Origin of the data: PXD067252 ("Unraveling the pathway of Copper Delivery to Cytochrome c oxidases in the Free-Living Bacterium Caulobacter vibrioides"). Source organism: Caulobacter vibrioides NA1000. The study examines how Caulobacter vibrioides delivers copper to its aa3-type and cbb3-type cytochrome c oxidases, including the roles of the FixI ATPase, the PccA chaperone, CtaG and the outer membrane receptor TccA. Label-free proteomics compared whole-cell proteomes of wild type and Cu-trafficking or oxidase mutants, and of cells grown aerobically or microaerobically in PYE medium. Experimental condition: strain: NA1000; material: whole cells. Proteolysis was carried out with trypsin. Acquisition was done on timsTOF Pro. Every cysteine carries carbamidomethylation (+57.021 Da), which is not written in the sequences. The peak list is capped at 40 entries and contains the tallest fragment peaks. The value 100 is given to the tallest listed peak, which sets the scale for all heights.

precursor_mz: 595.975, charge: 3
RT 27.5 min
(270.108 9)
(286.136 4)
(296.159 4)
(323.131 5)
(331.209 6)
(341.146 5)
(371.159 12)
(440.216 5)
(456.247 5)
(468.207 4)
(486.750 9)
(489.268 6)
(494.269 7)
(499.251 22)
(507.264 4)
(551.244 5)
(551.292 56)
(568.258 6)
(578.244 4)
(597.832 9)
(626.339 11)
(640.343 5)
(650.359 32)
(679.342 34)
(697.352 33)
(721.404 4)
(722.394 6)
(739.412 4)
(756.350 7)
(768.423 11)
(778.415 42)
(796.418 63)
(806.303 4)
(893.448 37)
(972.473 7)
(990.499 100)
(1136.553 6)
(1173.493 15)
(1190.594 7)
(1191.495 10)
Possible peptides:
- KPSADPTVPDGAVGYGVR (99%)
PTMs: none
Molecular formula: C78H124N22O26
Calculated monoisotopic mass: 1784.9057 Da
Share of listed intensity explained: 79%
Backbone bonds with an ion: 10 of 17
From protein: Probable cytosol aminopeptidase (pepA, Q9A7M9)
Precursor neutral mass: 1784.903 Da
Fragment annotation: y3 at 331.21, y4 at 494.27, y5 at 551.29, y6 at 650.36, y7 at 721.40, y8 at 778.42, y9 at 893.45, y10 at 990.50, b5 at 499.25, b7 at 697.35, b8 at 796.42, b12 at 1136.55, y10-H2O at 972.47, y10-H2O^2 at 486.75, b3-NH3 at 296.16, b7-H2O at 679.34, a8 at 768.42, int. PDG at 270.11, int. PDGA at 341.15, int. PDGAV at 440.22, int. PSADP at 468.21